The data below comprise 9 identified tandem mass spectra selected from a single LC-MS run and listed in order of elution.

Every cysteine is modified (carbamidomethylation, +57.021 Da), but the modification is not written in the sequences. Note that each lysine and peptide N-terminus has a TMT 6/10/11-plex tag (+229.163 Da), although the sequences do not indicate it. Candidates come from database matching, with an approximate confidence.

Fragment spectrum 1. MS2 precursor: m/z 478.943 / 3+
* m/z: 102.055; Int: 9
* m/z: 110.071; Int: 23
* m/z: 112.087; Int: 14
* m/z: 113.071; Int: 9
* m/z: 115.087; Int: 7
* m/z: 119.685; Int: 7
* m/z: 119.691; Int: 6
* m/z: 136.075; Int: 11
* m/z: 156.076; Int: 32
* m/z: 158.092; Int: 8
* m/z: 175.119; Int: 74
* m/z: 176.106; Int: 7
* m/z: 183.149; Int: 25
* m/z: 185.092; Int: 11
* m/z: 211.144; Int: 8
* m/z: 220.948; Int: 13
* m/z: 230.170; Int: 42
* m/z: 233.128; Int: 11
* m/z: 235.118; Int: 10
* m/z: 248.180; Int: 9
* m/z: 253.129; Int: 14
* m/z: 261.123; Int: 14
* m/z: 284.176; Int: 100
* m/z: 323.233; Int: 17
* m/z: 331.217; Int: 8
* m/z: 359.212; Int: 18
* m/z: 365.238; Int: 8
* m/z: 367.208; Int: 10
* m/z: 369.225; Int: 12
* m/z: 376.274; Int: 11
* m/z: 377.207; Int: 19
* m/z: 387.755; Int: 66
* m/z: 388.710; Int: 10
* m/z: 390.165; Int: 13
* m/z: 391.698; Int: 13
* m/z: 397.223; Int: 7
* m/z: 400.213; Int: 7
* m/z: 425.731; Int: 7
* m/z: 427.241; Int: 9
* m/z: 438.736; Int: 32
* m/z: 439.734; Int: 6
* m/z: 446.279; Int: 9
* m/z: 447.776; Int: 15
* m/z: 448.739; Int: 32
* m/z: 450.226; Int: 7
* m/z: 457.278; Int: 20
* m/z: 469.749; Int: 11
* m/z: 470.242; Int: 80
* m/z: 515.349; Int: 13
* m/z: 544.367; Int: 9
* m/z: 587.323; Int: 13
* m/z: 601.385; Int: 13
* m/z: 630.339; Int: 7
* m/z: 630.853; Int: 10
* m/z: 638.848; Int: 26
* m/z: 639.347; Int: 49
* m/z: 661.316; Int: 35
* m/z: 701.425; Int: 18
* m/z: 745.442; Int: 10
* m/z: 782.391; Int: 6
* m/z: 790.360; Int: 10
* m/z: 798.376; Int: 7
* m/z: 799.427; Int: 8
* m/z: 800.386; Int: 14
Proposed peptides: {"AMNDEIKR": 0.90}
Annotated peaks: 102.06: imm. E, 112.09: imm. R-NH3, 158.09: y1-NH3, 175.12: y1, 230.17: intact tag, 323.23: y3^2, 387.76: y4^2, 515.35: y2-NH3, 630.85: b7^2, 661.32: b4, 790.36: b5

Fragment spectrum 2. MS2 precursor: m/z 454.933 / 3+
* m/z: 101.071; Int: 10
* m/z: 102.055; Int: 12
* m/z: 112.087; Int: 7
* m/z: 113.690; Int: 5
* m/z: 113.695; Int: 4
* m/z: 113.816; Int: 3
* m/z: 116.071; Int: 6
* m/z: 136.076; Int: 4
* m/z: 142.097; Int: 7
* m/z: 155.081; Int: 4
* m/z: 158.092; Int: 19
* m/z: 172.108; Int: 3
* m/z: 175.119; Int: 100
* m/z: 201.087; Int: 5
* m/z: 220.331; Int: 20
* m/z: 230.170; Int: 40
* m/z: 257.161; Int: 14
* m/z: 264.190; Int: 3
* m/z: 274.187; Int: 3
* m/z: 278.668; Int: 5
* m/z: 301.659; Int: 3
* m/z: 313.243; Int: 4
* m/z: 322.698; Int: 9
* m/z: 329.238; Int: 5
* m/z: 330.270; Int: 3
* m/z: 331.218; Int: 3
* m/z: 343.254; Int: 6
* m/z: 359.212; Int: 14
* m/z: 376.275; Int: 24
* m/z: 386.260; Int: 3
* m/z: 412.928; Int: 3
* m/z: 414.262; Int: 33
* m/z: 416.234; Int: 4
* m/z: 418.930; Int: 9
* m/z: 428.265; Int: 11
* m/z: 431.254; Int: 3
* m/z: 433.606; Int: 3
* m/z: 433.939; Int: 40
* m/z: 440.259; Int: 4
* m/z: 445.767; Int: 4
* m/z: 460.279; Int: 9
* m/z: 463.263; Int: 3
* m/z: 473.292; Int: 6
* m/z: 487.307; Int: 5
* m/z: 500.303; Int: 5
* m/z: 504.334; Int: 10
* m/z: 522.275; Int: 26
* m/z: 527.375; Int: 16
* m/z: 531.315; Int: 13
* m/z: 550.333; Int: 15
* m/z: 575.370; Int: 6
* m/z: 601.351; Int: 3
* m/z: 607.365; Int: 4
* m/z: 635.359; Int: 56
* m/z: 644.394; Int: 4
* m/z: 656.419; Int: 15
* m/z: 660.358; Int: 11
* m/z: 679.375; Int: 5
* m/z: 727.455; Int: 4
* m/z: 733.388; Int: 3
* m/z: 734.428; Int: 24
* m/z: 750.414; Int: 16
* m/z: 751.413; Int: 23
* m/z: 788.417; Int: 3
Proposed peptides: {"VMAEQAQK": 0.90}
Annotated peaks: 101.07: imm. Q, 102.06: imm. E, 230.17: intact tag, 329.24: b1, 376.28: y1, 460.28: b2, 487.31: y2-NH3, 504.33: y2, 531.32: b3, 575.37: y3, 660.36: b4, 788.42: b5

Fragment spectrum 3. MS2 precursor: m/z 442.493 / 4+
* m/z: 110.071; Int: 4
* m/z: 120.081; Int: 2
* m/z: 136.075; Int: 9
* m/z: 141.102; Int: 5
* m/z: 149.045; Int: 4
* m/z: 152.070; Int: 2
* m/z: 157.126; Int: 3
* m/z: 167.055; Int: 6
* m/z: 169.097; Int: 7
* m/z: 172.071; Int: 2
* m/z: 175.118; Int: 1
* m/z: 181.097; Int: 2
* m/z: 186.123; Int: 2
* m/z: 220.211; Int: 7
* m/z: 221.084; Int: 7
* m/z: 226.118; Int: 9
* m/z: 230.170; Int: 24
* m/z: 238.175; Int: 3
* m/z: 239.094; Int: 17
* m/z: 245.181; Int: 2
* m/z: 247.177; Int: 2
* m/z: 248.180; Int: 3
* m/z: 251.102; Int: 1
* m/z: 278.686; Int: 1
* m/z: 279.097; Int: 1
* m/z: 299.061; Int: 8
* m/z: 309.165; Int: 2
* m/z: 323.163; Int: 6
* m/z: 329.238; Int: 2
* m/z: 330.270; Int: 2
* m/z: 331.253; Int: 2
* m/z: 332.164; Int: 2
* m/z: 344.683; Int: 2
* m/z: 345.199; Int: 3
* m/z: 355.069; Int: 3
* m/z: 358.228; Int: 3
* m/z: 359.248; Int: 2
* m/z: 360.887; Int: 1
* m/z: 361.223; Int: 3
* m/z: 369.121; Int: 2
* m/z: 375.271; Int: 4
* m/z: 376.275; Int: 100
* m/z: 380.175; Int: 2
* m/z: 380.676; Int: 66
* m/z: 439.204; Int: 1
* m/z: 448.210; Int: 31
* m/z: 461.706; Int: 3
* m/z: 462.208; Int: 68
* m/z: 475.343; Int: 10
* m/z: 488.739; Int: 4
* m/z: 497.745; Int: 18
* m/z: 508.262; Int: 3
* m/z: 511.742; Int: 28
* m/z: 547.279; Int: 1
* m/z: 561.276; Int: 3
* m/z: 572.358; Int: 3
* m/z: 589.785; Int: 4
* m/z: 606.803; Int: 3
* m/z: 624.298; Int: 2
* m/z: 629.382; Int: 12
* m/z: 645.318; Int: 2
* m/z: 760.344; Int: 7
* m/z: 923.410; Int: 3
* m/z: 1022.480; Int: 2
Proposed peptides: {"DYHDYVVGNVK": 0.99}
Annotated peaks: 110.07: imm. H, 136.08: imm. Y, 172.07: internal GN, 230.17: intact tag, 238.18: y2^2, 251.10: internal DY-CO, 279.10: internal DY, 323.16: b3^2, 345.20: b1, 359.25: y1-NH3, 376.28: y1, 380.68: b4^2, 462.21: b5^2, 475.34: y2, 508.26: b2, 511.74: b6^2, 561.28: b7^2, 572.36: y3-NH3, 589.79: b8^2, 629.38: y4-NH3, 645.32: b3, 760.34: b4, 923.41: b5, 1022.48: b6

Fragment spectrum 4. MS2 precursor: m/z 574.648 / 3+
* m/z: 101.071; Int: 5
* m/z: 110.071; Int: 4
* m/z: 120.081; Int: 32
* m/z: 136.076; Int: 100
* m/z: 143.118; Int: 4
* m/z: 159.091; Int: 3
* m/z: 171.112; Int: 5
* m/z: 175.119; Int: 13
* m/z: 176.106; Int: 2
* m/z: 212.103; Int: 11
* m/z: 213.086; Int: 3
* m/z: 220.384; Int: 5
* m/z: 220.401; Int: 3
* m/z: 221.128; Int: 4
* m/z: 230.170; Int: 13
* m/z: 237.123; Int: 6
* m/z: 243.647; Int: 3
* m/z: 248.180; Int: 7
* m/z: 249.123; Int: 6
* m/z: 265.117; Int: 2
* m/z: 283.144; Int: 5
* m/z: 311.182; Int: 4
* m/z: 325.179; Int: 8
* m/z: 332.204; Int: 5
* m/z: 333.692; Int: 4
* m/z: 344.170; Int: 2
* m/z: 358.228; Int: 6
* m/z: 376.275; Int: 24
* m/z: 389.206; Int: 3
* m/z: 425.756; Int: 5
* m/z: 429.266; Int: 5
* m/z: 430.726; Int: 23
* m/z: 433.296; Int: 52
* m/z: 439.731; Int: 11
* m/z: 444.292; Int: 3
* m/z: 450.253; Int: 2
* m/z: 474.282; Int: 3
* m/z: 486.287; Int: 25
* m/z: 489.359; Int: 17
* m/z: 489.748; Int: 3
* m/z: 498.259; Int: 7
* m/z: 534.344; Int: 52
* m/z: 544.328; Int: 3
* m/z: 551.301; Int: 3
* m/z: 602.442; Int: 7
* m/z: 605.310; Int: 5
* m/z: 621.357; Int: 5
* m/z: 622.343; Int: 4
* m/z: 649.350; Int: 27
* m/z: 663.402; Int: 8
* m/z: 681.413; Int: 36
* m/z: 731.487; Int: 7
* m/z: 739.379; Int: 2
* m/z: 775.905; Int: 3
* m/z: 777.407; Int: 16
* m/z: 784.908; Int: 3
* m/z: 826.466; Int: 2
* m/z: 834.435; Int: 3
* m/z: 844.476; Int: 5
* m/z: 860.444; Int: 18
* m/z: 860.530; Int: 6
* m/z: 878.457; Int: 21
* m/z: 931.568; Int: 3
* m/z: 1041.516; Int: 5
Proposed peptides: {"QAGYQTYFTGK": 0.99}
Annotated peaks: 101.07: imm. Q, 120.08: imm. F, 136.08: imm. Y, 221.13: internal FT-CO, 230.17: intact tag, 237.12: internal TY-CO, 249.12: internal FT, 265.12: internal TY, 332.20: y4-H2O^2, 358.23: b1, 376.28: y1, 429.27: b2, 433.30: y2, 486.29: b3, 534.34: y3, 621.36: a4, 649.35: b4, 663.40: y4-H2O, 681.41: y4, 777.41: b5, 826.47: y5-H2O, 844.48: y5, 860.44: b6-H2O, 878.46: b6, 1041.52: b7

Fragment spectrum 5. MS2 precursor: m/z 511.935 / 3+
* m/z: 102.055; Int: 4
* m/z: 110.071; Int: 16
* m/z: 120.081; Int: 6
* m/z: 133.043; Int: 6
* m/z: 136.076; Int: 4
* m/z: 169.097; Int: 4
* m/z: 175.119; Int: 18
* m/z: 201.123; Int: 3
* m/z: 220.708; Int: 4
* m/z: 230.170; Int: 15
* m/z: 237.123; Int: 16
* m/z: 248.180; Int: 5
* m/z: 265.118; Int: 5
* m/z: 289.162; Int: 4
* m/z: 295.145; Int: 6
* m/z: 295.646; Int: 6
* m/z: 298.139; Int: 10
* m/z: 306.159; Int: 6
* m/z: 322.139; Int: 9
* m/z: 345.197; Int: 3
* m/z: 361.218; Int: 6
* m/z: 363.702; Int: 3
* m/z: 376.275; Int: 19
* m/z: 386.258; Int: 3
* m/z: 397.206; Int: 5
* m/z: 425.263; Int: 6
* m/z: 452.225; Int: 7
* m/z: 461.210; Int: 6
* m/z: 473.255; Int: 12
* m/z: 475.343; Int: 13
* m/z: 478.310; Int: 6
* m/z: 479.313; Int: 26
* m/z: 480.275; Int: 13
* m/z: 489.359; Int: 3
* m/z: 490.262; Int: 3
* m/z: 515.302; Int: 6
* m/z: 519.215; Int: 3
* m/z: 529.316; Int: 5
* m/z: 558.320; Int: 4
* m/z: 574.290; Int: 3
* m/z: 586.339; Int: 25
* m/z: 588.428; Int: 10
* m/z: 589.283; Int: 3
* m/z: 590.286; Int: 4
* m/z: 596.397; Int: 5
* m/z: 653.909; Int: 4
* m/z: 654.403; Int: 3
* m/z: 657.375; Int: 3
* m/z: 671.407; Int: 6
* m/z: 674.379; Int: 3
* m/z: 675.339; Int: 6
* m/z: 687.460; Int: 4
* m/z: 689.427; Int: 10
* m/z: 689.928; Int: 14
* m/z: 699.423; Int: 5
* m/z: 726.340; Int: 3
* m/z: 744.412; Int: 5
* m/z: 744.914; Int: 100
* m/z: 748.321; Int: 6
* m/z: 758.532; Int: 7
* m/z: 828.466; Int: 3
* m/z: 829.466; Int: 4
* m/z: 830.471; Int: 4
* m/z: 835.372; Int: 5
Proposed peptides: {"GGELLCTLNGDR": 0.90}
Annotated peaks: 102.06: imm. E, 133.04: imm. C(cam), 175.12: y1, 230.17: intact tag, 461.21: y4, 473.26: b3, 574.29: y5, 586.34: b4, 675.34: y6, 699.42: b5, 835.37: y7
Likely also present: IADLEGIHYGGR (3+, m/z 510.61): 289.16: y3, 452.23: y4, 529.32: b3, 589.28: y5, 828.47: b6

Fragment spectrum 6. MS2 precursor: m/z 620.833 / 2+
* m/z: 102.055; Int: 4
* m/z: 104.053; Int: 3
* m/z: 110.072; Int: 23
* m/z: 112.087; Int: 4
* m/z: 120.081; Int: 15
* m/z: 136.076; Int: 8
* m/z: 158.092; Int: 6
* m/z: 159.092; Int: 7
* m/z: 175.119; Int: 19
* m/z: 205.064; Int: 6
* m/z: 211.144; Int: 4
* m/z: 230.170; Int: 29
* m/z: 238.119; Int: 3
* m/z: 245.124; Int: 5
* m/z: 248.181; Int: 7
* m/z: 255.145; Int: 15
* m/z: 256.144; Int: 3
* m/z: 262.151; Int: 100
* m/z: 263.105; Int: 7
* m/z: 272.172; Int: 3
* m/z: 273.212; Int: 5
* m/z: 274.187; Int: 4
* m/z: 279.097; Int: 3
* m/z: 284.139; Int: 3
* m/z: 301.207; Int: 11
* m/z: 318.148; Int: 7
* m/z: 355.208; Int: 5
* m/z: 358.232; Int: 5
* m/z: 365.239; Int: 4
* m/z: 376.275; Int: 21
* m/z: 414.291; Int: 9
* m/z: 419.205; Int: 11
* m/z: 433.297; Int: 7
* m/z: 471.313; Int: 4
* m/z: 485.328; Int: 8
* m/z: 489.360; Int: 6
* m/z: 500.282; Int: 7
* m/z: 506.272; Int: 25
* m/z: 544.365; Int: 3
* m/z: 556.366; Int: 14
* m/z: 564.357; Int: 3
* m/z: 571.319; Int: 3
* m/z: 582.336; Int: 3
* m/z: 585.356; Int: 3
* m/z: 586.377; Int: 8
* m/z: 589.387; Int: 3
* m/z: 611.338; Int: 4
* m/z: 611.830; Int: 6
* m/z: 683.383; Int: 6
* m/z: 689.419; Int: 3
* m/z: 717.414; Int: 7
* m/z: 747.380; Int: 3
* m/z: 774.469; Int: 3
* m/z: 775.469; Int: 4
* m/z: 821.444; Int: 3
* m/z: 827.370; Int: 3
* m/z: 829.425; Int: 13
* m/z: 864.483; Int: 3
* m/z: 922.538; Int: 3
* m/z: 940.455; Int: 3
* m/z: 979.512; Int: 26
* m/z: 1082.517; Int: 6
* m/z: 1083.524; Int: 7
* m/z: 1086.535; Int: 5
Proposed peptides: {"ALATMFDSR": 0.99}
Annotated peaks: 104.05: imm. M, 112.09: imm. R-NH3, 120.08: imm. F, 158.09: y1-NH3, 175.12: y1, 230.17: intact tag, 245.12: y2-NH3, 262.15: y2, 273.21: a1, 301.21: b1, 414.29: b2, 485.33: b3, 586.38: b4, 611.83: prec-H2O^2, 689.42: a5, 717.41: b5, 827.37: y7, 864.48: b6, 940.46: y8, 979.51: b7

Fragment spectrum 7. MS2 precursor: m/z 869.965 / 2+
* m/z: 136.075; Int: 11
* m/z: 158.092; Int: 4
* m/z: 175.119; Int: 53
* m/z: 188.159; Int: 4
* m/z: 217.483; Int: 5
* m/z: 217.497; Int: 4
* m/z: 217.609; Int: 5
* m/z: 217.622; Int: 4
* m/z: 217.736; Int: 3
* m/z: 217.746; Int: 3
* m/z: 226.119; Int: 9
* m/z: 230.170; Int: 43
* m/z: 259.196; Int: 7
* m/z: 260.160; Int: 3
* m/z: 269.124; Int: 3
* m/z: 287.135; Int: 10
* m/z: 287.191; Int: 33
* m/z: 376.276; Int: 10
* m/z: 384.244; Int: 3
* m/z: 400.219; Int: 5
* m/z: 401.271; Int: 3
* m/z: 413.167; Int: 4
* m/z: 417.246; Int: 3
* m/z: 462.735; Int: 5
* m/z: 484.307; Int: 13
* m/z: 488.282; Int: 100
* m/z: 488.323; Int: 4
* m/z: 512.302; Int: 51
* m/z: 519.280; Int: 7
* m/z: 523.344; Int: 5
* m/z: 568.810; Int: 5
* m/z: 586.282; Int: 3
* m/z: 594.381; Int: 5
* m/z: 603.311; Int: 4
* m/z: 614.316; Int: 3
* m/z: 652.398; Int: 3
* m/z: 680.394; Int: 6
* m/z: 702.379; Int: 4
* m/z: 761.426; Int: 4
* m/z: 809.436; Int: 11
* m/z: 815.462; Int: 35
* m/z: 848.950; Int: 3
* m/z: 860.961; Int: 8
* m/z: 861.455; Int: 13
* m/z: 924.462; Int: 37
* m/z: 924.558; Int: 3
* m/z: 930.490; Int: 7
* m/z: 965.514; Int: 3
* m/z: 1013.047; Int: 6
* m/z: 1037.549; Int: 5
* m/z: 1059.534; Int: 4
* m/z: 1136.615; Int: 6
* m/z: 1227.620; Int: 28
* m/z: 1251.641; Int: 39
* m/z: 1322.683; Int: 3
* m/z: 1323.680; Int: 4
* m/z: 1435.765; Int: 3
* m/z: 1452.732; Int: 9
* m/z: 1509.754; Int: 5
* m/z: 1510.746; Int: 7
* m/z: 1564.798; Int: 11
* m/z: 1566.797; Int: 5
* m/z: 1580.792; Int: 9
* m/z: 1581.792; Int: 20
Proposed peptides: {"GPQPAEDIVDALER": 0.99}
Annotated peaks: 158.09: y1-NH3, 175.12: y1, 226.12: internal PQ, 230.17: intact tag, 259.20: a1, 287.14: y2-NH3, 287.19: b1, 384.24: b2, 400.22: y3-NH3, 413.17: internal PAED, 417.25: y3, 484.31: a3, 488.28: y4, 512.30: b3, 586.28: y5-NH3, 603.31: y5, 614.32: y11^2, 652.40: a5, 680.39: b5, 702.38: y6, 809.44: b6, 815.46: y7, 860.96: prec-H2O^2, 861.46: prec-NH3^2, 924.46: b7, 930.49: y8, 1037.55: b8, 1059.53: y9, 1136.62: b9, 1227.62: y11, 1251.64: b10, 1322.68: b11, 1323.68: b11 iso1, 1435.77: b12, 1452.73: y13, 1564.80: b13

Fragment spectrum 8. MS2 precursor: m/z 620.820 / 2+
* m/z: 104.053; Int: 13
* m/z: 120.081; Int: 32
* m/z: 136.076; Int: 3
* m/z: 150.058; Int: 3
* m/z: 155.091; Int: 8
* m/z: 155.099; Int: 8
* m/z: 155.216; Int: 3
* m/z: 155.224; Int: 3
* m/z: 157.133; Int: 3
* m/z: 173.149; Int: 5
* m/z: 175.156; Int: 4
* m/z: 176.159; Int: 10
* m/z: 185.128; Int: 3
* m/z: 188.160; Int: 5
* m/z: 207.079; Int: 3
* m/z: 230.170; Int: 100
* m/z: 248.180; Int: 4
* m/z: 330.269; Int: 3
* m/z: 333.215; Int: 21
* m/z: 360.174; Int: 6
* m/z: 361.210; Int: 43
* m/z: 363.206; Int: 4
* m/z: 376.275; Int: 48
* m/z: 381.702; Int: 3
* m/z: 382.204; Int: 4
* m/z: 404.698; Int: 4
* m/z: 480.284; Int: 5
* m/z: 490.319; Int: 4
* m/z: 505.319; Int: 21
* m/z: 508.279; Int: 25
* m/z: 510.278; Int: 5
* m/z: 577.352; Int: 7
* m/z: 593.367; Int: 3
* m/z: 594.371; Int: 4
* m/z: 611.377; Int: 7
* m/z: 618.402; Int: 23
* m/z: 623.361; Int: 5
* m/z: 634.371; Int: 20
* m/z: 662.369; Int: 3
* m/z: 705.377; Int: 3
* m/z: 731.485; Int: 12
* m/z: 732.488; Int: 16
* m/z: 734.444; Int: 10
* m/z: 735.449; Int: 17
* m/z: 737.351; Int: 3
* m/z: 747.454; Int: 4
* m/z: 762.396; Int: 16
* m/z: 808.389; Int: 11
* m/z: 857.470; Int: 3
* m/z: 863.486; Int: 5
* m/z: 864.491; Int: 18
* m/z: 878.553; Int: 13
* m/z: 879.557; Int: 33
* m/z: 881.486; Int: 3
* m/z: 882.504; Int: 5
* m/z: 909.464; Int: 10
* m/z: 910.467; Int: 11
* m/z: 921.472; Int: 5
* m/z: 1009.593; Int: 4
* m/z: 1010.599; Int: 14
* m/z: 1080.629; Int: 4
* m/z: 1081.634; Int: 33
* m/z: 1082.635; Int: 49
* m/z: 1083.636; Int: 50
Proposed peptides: {"MM[Oxidation]TQALLGM": 0.90}
Annotated peaks: 104.05: imm. M, 150.06: y1, 207.08: y2, 230.17: intact tag, 333.22: a1, 361.21: b1, 737.35: b4, 808.39: b5, 857.47: b6-CH4SO, 921.47: b6

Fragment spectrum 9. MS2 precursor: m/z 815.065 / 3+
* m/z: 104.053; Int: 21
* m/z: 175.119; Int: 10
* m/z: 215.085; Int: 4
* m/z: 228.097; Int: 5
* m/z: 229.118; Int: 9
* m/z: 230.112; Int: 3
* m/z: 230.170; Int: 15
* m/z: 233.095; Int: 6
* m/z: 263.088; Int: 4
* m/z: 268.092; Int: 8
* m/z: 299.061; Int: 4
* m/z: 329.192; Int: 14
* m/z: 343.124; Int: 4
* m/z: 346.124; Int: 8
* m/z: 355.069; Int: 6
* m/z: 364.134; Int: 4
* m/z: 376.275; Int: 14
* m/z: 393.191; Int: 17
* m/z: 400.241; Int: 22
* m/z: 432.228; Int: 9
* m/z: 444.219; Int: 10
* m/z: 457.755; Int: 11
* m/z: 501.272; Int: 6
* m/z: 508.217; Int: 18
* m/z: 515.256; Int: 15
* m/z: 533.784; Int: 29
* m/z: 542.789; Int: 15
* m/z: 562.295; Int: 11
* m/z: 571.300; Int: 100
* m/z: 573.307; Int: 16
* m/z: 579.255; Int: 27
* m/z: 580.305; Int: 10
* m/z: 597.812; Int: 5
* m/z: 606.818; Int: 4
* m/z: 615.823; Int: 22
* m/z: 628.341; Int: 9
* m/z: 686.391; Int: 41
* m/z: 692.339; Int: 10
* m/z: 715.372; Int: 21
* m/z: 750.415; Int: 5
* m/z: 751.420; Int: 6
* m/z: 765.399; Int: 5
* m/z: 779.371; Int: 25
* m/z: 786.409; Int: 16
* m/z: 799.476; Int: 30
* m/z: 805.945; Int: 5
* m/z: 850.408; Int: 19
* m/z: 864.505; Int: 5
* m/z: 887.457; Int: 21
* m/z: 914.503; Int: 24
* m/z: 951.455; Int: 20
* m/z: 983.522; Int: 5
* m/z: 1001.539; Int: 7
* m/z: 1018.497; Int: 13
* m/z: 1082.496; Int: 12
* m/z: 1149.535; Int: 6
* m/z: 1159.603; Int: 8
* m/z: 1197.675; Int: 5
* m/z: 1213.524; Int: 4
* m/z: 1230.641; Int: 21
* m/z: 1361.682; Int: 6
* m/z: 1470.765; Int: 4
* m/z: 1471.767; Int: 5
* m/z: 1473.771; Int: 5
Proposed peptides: {"DLDLIDSTGAMMTASLADAM[Oxidation]R": 0.99}
Annotated peaks: 104.05: imm. M, 175.12: y1, 215.09: internal MT-H2O, 229.12: internal LD, 230.11: internal TGA, 230.17: intact tag, 233.10: internal MT, 263.09: internal MM, 329.19: y3-CH4SO, 346.12: internal MMT-H2O, 364.13: internal MMT, 393.19: y3, 444.22: y4-CH4SO, 508.22: y4, 515.26: y5-CH4SO, 573.31: b3, 579.26: y5, 628.34: y6-CH4SO, 686.39: b4, 692.34: y6, 715.37: y7-CH4SO, 779.37: y7, 786.41: y8-CH4SO, 799.48: b5, 850.41: y8, 887.46: y9-CH4SO, 914.50: b6, 951.46: y9, 983.52: b7-H2O, 1001.54: b7, 1018.50: y10-CH4SO, 1082.50: y10, 1149.54: y11-CH4SO, 1159.60: b9, 1230.64: b10, 1361.68: b11

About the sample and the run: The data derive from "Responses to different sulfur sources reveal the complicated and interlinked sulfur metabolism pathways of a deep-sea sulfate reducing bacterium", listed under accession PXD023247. Organism(s): Oceanidesulfovibrio marinus. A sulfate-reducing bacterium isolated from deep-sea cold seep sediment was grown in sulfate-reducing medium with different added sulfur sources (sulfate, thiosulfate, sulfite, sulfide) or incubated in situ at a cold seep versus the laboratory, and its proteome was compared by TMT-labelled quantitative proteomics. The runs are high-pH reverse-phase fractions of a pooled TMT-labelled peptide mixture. enzyme=trypsin. Instrument = Q Exactive Plus; fragmentation = HCD.